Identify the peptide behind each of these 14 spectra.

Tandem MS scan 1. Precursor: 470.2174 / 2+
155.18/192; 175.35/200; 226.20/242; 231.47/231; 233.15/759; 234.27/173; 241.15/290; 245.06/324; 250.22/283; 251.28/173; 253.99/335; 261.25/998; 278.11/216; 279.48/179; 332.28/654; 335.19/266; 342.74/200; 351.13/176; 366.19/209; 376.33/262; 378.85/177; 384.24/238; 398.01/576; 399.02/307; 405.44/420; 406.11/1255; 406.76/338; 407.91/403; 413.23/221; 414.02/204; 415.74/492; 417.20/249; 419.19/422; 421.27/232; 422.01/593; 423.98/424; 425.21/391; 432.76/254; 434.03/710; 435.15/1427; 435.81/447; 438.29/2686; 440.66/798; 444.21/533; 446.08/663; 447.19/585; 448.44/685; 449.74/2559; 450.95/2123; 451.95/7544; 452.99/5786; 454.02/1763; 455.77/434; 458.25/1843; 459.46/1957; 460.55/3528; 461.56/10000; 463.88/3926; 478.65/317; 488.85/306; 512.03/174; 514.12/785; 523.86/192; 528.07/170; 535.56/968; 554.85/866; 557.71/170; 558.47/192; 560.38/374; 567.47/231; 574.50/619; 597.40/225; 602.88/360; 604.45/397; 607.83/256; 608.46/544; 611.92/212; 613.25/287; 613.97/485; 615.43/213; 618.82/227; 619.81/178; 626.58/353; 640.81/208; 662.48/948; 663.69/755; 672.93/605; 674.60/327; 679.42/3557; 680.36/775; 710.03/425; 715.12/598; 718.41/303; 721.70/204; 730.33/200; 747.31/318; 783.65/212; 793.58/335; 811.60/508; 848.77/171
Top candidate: M[Oxidation]IAEAM[Oxidation]NK - very likely, 90%
Error: +0.1 ppm
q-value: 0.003
Neutral mass: 938.420 Da
Stretches of unproven order: M1-I2, E4-K8
Peak assignments: y5 608.46, y6 679.42, b3 332.28, y6-NH3 662.48, b2 or y2 261.25, parent-H2O++ 461.56, y6 13C 680.36

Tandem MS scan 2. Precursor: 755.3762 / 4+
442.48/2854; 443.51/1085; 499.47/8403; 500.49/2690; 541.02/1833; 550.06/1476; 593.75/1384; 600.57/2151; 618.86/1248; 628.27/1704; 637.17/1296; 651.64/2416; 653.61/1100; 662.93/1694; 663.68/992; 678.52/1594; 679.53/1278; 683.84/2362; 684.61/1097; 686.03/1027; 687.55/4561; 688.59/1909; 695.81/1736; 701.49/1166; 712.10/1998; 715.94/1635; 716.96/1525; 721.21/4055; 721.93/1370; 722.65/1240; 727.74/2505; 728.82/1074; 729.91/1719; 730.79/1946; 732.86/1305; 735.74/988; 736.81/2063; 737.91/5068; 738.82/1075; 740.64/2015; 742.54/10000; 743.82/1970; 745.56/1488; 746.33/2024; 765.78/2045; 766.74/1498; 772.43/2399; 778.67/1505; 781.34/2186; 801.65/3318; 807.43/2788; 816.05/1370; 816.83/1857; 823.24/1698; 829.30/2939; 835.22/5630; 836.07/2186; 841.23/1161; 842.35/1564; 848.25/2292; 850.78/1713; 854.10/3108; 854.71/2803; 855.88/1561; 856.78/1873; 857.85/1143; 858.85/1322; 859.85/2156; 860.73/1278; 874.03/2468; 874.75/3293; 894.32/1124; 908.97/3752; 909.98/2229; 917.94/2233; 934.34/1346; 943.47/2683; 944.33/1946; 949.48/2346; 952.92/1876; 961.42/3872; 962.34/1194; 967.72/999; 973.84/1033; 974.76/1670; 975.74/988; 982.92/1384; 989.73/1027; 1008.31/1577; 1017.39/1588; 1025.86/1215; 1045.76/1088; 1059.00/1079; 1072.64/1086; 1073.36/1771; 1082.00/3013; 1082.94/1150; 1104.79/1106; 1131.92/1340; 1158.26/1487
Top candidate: AVSSHGTIMTLSSWATSSVEEVASTGPGIR - near certain, 99%
Error: -0.2 ppm
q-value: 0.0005
Organism: Selaginella moellendorffii
Neutral mass: 3017.476 Da
Stretches of unproven order: A1-L11, W14-A15, S17-E21, V22-A23, P27-R30
Peak assignments: y4 442.48, y5 499.47, y6 600.57, y7 687.55, y15++ 745.56, y17++ 874.03, y19++ 961.42, b15++ 765.78, b16++ 816.05, b21++ 1082.00, y4 13C 443.51, y5 13C 500.49, y7 13C 688.59

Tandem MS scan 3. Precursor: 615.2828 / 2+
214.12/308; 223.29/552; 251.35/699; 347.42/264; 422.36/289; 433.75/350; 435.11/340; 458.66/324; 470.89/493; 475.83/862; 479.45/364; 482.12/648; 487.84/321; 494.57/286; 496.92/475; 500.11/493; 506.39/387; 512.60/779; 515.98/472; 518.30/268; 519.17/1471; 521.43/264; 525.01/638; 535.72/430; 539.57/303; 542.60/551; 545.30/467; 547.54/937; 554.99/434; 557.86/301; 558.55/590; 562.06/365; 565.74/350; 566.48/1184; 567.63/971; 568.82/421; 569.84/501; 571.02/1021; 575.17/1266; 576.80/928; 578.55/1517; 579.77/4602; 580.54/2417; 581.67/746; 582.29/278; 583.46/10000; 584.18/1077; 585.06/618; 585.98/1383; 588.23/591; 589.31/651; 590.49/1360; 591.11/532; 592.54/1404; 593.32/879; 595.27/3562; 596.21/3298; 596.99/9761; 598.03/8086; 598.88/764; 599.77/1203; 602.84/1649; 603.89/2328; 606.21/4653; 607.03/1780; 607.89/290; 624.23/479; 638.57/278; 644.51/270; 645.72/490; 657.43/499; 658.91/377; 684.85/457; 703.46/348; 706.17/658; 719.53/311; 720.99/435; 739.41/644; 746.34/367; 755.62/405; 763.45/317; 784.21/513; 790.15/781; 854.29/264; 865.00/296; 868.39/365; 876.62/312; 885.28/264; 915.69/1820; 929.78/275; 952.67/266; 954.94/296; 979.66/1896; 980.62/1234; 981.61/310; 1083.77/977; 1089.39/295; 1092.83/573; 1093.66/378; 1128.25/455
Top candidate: HLNM[Oxidation]NEQAEK - very likely, 90%
Error: +0.3 ppm
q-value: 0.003
Neutral mass: 1228.551 Da
Stretches of unproven order: N3-E6, Q7-E9
Peak assignments: y8 979.66, y9 1092.83, b2 251.35, b6 755.62, b9 1083.77, a2 223.29, parent-H2O++ 606.21, y8 13C 980.62, y9 13C 1093.66

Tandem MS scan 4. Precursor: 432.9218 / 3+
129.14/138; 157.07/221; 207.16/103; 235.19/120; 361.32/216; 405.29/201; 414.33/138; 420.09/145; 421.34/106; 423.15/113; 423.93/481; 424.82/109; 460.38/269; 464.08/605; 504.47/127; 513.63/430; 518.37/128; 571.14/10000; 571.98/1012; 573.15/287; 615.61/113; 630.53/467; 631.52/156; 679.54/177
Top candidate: GVDVAIEALGKPK - very likely, 85%; else none of these - long shot, 15%
Error: -1.0 ppm
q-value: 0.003
Neutral mass: 1295.744 Da
Stretches of unproven order: G1-V2, A5-K13
Peak assignments: y9++ 464.08, y10++ 513.63, y11++ 571.14, b2 157.07

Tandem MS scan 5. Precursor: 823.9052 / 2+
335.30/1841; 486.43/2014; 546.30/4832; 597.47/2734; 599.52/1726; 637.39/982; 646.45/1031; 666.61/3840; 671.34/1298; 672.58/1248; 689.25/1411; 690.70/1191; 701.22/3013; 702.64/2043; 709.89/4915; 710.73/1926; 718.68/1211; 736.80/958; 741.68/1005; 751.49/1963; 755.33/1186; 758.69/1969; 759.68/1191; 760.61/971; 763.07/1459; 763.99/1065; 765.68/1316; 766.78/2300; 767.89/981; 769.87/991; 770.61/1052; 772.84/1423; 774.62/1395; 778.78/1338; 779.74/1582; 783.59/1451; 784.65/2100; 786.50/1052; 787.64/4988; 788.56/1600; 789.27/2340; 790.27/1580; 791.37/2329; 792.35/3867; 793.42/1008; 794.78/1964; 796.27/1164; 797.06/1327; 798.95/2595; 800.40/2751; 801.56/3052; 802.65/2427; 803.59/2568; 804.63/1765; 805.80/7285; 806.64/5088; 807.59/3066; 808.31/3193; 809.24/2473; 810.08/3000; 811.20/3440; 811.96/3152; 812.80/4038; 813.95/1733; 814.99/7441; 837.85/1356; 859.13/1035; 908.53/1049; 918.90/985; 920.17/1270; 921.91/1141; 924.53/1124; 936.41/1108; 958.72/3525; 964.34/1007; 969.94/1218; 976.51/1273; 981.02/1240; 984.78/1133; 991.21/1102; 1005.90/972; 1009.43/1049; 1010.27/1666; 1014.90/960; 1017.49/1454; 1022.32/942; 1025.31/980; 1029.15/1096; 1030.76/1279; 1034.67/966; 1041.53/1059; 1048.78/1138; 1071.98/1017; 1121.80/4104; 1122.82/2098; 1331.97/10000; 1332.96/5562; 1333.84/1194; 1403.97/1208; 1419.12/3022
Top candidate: NNSPIYETELGNAPK - near certain, 99%
Error: +0.7 ppm
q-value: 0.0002
Organism: Selaginella moellendorffii
Neutral mass: 1645.796 Da
Stretches of unproven order: P4-I5, E7-E9, G11-A13, P14-K15
Peak assignments: y5 486.43, y6 599.52, y9 958.72, y10 1121.80, y12 1331.97, y12++ 666.61, y13 1419.12, b9 1048.78, b13 1403.97, b7-NH3 801.56, b9-H2O 1030.76, parent-H2O++ 814.99, y10 13C 1122.82, y12 13C 1332.96

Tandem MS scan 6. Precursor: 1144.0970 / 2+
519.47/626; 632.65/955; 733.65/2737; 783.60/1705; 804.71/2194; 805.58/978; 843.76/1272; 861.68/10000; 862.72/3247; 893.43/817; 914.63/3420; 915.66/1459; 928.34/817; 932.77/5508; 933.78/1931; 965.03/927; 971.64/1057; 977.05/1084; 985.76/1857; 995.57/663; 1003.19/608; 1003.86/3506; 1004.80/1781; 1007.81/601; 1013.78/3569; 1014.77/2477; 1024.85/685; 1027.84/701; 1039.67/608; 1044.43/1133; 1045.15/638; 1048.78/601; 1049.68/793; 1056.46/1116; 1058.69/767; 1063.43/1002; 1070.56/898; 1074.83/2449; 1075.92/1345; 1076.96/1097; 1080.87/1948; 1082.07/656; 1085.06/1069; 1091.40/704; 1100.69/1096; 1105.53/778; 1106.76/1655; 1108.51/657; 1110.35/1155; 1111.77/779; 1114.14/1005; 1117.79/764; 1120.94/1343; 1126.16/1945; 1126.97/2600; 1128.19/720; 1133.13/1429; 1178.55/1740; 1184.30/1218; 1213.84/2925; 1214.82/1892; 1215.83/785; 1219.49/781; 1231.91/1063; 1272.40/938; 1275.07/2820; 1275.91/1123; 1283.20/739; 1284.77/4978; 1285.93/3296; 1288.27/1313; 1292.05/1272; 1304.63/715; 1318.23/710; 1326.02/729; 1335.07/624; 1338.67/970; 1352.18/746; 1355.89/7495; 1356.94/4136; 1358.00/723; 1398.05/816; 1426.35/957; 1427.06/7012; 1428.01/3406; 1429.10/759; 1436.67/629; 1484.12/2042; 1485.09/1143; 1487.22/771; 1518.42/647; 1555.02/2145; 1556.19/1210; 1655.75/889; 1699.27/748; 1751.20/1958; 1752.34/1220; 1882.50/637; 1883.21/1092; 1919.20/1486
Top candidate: [Gln->pyro-Glu]-QATTETWLVEAAAAGATILTGTK - near certain, 99%
Error: +2.2 ppm
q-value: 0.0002
Neutral mass: 2286.179 Da
Stretches of unproven order: Q1-W7, E10-A11, L19-K23
Peak assignments: y5 519.47, y6 632.65, y7 733.65, y8 804.71, y9 861.68, y10 932.77, y11 1003.86, y12 1074.83, y14 1275.07, y16 1487.22, b8 914.63, b9 1013.78, b11 1213.84, b12 1284.77, b13 1355.89, b14 1427.06, b16 1555.02, y9-H2O 843.76, b7-H2O 783.60, b9-H2O 995.57, a9 or y11-H2O 985.76, y8 13C 805.58, y9 13C 862.72, b8 13C 915.66, y10 13C 933.78, y11 13C 1004.80, b9 13C 1014.77, y12 13C 1075.92, b11 13C 1214.82, y14 13C 1275.91, b12 13C 1285.93, b13 13C 1356.94, b14 13C 1428.01, b16 13C 1556.19

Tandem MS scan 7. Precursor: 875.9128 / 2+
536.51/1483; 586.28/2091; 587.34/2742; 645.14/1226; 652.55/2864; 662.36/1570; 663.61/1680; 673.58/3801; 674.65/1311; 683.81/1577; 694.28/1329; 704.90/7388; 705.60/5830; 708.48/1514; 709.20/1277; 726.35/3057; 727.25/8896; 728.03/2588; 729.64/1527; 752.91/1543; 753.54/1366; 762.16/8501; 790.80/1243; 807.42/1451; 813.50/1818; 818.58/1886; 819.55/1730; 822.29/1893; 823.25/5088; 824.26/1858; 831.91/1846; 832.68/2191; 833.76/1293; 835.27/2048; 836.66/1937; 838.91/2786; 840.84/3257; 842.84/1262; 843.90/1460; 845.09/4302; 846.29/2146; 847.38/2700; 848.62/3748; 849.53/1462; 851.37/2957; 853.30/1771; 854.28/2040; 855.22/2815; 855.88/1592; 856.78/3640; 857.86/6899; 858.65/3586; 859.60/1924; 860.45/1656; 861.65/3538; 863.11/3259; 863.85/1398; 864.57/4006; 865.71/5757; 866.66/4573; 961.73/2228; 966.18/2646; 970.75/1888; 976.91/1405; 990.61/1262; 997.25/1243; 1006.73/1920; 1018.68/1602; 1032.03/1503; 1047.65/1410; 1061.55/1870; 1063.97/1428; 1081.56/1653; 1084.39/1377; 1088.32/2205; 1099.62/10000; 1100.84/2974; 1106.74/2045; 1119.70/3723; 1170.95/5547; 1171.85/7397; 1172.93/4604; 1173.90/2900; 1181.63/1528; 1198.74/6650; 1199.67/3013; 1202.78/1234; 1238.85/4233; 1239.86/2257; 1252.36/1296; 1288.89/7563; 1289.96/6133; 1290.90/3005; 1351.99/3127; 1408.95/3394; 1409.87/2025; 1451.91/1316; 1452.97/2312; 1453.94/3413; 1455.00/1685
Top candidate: DNAVIGGYAAEYSGHAR - very likely, 90%
Error: +2.3 ppm
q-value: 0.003
Neutral mass: 1749.811 Da
Stretches of unproven order: N2-I5, G7-E11, Y12-R17
Peak assignments: y11 1181.63, y12 1238.85, y16++ 818.58, b11 1061.55, y12 13C 1239.86

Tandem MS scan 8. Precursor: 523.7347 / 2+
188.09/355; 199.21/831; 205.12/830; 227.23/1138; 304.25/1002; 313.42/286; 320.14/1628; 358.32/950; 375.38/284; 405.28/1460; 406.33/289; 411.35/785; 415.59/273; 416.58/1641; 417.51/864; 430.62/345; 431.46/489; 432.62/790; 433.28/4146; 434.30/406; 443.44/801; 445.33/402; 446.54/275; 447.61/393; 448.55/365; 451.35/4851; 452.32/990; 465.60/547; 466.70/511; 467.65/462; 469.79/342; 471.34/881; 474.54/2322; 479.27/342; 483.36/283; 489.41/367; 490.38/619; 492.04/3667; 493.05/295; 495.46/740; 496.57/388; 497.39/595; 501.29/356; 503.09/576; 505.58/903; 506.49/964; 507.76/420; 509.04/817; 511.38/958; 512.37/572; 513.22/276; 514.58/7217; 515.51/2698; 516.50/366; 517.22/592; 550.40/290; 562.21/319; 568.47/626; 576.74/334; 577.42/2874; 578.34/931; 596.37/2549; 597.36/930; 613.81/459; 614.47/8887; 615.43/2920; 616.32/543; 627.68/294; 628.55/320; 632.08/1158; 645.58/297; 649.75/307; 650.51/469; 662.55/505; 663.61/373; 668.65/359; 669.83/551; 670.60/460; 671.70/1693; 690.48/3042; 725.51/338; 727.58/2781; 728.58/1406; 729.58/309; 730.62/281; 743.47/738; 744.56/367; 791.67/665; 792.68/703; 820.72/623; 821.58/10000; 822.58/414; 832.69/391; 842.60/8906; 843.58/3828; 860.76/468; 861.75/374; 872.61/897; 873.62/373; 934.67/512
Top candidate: GM[Oxidation]DLYFER - near certain, 99%
Error: +0.9 ppm
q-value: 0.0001
Neutral mass: 1045.455 Da
Stretches of unproven order: G1-M2
Peak assignments: y2 304.25, y3 451.35, y4 614.47, y5 727.58, y6 842.60, b2 205.12, b3 320.14, b4 433.28, b5 596.37, b6 743.47, b7 872.61, a4 405.28, parent-H2O++ 514.58, y3 13C 452.32, y4 13C 615.43, y5 13C 728.58, b6 13C 744.56, y6 13C 843.58, b7 13C 873.62

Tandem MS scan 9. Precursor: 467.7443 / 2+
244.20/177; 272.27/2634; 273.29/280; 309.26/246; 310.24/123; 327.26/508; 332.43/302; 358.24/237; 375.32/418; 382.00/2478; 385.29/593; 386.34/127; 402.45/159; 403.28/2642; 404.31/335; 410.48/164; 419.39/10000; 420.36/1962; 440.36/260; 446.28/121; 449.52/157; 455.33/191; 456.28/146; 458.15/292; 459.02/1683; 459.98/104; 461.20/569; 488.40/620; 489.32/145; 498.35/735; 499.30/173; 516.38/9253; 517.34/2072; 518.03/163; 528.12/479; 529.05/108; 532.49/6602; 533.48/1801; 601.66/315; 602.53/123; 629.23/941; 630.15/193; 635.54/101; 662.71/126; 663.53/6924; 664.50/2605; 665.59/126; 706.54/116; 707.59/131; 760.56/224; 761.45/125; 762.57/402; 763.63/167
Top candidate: GDVMIFPR - near certain, 99%
Error: -0.2 ppm
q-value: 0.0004
Neutral mass: 933.474 Da
Stretches of unproven order: G1-D2, F6-P7
Peak assignments: y3 419.39, y4 532.49, y5 663.53, y5++ 332.43, y6 762.57, y6++ 382.00, b4 403.28, b5 516.38, b7 760.56, b4-H2O 385.29, b5-H2O 498.35, a4 375.32, a5 488.40, b3 or y2 272.27, parent-H2O++ 459.02, b4-H2O 13C 386.34, b4 13C 404.31, y3 13C 420.36, b5-H2O 13C 499.30, b5 13C 517.34, y4 13C 533.48, y5 13C 664.50, b7 13C 761.45, y6 13C 763.63

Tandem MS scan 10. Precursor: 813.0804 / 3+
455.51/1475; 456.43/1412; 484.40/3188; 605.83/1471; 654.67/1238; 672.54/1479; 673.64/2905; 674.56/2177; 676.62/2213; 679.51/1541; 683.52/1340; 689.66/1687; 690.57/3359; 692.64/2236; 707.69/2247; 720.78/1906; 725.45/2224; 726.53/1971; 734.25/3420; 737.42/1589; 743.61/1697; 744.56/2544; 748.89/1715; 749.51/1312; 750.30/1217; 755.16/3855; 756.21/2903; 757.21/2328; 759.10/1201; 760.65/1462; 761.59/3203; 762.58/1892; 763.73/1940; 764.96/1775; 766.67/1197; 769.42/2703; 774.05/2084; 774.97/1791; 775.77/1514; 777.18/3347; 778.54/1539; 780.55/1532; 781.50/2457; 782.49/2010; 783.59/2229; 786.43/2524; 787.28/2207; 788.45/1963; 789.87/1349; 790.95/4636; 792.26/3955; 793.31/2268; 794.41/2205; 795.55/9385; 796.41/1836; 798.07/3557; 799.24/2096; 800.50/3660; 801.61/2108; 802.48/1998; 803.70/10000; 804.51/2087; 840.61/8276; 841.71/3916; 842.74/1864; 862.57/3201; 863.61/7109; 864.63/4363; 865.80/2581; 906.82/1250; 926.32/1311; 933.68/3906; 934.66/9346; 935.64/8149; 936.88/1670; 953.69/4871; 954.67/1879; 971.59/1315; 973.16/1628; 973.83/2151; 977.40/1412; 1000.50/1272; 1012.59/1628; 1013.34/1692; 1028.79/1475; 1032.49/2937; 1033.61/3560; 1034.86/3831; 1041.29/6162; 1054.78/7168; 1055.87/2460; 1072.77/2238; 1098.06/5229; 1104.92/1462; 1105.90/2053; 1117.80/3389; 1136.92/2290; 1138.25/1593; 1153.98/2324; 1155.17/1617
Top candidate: DKLGPDESEQGQVTIGETIVHGK - near certain, 99%
Error: +2.5 ppm
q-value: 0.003
Neutral mass: 2436.219 Da
Stretches of unproven order: D1-L3, P5-D6, E7-E9, Q10-V13, T18-H21, G22-K23
Peak assignments: y6 654.67, y7 783.59, y8 840.61, y9 953.69, y10 1054.78, y14++ 734.25, y17++ 906.82, y19++ 1012.59, y20++ 1041.29, b9 971.59, b13++ 692.64, b21++ 1117.80, y8 13C 841.71, y9 13C 954.67, y10 13C 1055.87

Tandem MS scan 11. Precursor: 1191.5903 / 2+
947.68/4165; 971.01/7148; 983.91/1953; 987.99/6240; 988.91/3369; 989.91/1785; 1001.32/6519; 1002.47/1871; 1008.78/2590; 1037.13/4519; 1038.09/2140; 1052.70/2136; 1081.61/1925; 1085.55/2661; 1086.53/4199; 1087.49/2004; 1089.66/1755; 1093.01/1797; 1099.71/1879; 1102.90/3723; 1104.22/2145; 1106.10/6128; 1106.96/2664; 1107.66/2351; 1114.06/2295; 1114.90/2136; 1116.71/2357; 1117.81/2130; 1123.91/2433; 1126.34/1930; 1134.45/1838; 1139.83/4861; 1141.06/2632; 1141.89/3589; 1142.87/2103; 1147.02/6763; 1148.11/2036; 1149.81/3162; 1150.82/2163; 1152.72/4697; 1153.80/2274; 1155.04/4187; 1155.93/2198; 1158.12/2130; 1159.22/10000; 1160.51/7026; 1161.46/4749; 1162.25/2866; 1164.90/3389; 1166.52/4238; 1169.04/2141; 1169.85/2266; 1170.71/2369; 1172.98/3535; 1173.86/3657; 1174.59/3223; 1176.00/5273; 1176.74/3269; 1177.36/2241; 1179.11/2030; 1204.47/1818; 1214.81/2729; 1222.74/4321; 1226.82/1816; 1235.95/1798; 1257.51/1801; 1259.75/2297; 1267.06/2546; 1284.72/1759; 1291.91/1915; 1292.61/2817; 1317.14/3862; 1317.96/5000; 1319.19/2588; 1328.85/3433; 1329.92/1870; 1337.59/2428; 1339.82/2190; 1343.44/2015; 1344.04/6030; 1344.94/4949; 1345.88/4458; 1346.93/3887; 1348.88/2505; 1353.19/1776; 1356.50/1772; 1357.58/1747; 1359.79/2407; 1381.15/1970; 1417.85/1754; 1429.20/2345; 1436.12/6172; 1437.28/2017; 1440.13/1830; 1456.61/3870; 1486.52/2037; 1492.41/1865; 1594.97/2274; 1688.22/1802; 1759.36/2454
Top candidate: TAHGWAAHDGSGILSPYEFPLR - very likely, 90%
Error: +4.5 ppm
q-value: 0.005
Neutral mass: 2381.166 Da
Stretches of unproven order: T1-H3, G4-R22
Peak assignments: y19++ 1037.13

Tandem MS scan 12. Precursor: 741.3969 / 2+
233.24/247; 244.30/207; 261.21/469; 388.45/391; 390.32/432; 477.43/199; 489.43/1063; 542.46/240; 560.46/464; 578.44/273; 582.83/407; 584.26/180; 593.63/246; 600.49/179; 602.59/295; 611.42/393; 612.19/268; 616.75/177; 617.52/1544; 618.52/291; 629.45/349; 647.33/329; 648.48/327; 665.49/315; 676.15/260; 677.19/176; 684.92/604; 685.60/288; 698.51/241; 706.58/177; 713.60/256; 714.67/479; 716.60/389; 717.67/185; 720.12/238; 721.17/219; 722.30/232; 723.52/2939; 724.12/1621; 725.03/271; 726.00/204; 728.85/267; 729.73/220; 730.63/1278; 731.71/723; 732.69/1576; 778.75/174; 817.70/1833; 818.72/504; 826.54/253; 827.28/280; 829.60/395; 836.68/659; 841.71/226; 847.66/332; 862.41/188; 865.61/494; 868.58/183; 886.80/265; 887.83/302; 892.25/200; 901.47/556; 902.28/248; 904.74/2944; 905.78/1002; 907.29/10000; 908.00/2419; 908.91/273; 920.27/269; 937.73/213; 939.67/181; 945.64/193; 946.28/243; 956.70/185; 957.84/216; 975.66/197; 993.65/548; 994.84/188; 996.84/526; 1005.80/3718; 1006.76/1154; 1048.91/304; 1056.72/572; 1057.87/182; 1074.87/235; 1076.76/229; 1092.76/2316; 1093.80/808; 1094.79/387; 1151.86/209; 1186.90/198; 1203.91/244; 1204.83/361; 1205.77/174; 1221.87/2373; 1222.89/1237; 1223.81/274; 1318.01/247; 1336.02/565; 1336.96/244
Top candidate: IFESTSSLQTGALK - near certain, 99%
Error: +1.3 ppm
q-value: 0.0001
Neutral mass: 1480.779 Da
Stretches of unproven order: I1-F2, A12-L13
Peak assignments: y4 388.45, y5 489.43, y6 617.52, y7 730.63, y8 817.70, y9 904.74, y10 1005.80, y11 1092.76, y12 1221.87, b3 390.32, b4 477.43, b5 578.44, b6 665.49, b8 865.61, b9 993.65, b10 1094.79, b11 1151.86, b13 1336.02, y7-NH3 713.60, y9-H2O 886.80, y11-H2O 1074.87, y12-H2O 1203.91, b5-H2O 560.46, b8-H2O 847.66, b9-H2O 975.66, b10-H2O 1076.76, parent-H2O++ 732.69, y6 13C 618.52, y7 13C 731.71, y8 13C 818.72, y9 13C 905.78, b9 13C 994.84, y10 13C 1006.76, y11 13C 1093.80, b13 13C 1336.96

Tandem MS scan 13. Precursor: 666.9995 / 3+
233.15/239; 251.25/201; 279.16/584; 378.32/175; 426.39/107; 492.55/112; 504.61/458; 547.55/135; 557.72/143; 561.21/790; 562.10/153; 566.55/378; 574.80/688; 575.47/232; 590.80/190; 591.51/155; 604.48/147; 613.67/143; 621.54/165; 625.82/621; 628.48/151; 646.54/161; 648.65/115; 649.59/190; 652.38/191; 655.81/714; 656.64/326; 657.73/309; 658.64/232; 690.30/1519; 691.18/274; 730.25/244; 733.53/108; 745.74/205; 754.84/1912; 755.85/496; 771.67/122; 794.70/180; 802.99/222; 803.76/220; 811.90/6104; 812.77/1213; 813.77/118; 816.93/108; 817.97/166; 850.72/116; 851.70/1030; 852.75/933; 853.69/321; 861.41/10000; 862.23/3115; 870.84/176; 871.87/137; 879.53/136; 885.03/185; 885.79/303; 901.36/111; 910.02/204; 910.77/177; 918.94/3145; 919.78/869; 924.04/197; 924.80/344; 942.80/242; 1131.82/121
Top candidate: YDVNEEELRPYFSLPK - near certain, 99%
Error: +1.6 ppm
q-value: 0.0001
Neutral mass: 1997.977 Da
Stretches of unproven order: N4-E5, P10-K16
Peak assignments: y7 851.70, y8++ 504.61, y9++ 561.21, y10++ 625.82, y11++ 690.30, y13++ 811.90, y14++ 861.41, y15++ 918.94, b2 279.16, y12-H2O++ 745.74, a2 251.25, y12++ or y6 754.84

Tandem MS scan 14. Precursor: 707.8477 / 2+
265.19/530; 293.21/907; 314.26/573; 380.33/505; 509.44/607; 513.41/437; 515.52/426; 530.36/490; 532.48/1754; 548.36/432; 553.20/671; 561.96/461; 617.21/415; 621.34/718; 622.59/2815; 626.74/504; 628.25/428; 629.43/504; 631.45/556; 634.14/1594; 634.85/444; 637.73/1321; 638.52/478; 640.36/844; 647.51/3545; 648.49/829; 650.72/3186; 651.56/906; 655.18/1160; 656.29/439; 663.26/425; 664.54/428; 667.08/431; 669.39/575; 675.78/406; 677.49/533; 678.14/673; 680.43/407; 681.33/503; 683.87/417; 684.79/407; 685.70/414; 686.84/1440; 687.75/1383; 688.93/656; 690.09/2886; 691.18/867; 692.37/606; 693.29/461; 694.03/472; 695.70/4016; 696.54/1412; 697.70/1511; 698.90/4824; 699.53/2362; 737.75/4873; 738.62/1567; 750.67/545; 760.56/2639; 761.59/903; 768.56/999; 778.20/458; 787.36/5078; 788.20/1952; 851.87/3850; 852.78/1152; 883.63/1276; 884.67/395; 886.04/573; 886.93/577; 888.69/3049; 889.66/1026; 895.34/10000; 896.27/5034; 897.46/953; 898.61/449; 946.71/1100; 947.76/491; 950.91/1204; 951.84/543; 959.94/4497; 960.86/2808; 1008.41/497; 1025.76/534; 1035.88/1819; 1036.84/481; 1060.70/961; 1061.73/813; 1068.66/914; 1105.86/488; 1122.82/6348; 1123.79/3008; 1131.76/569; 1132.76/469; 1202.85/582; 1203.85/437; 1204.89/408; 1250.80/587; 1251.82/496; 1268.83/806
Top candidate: YESFQLDGQSIK - near certain, 99%
Error: +2.3 ppm
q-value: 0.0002
Organism: Selaginella moellendorffii
Neutral mass: 1413.681 Da
Stretches of unproven order: Y1-E2, G8-Q9, S10-I11
Peak assignments: y5 532.48, y6 647.51, y7 760.56, y8 888.69, y10 1122.82, y10++ 561.96, b2 293.21, b3 380.33, b6 768.56, b7 883.63, b9 1068.66, b11 1268.83, y5-NH3 515.52, y6-H2O 629.43, b11-H2O 1250.80, a2 265.19, parent-H2O++ 698.90, y6 13C 648.49, y7 13C 761.59, b7 13C 884.67, y8 13C 889.66, y10 13C 1123.79

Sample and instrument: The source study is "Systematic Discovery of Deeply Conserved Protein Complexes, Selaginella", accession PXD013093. Sample from Selaginella moellendorffii. The digest was prepared with trypsin. Spectra were acquired on Orbitrap Fusion Lumos. Fragments were measured at unit resolution, so match them within 0.5 m/z.